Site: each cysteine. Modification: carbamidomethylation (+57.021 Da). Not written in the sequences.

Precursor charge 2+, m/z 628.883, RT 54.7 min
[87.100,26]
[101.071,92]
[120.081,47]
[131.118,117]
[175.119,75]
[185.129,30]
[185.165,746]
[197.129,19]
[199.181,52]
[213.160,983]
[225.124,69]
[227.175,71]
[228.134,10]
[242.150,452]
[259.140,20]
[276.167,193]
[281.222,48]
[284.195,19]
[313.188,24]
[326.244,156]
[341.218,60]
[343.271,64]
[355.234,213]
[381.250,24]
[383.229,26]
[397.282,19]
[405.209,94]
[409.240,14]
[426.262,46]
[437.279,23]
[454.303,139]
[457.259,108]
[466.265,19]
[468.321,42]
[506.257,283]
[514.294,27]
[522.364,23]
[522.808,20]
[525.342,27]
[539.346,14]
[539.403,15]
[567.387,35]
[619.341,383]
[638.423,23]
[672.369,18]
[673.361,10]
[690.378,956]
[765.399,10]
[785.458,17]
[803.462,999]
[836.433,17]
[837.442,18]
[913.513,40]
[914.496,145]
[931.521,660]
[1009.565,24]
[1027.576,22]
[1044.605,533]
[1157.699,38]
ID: VLLQLALTETR (almost certain, 99%)
Chemical formula: C56H101N15O17 | Theoretical neutral mass: 1255.7500 Da | Explained intensity: 91% | Bond coverage: 10 of 10 | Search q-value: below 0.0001 | Organism: Photorhabdus laumondii | Observed mass: 1255.751 Da | Stretches of unproven order: none
Identified fragments: 101.071 Q immonium; 175.119 y1; 185.129 internal LA; 185.165 a2; 199.181 internal LL-CO; 213.160 b2; 227.175 internal LL; 242.150 internal LQ; 259.140 y2-NH3; 276.167 y2; 313.188 internal QLA; 326.244 b3; 355.234 internal LLQ; 405.209 y3; 437.279 b4-NH3; 454.303 b4; 457.259 y8-H2O++; 466.265 y8++; 468.321 internal LLQL; 506.257 y4; 514.294 y9-NH3++; 522.808 y9++; 567.387 b5; 619.341 y5; 638.423 b6; 672.369 y6-H2O; 690.378 y6; 785.458 y7-H2O; 803.462 y7; 913.513 y8-H2O; 914.496 y8-NH3; 931.521 y8; 1027.576 y9-NH3; 1044.605 y9; 1157.699 y10

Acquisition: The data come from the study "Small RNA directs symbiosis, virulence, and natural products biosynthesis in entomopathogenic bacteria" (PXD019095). The sample comes from Photorhabdus laumondii. Digestion was done with trypsin. The instrument was Q Exactive.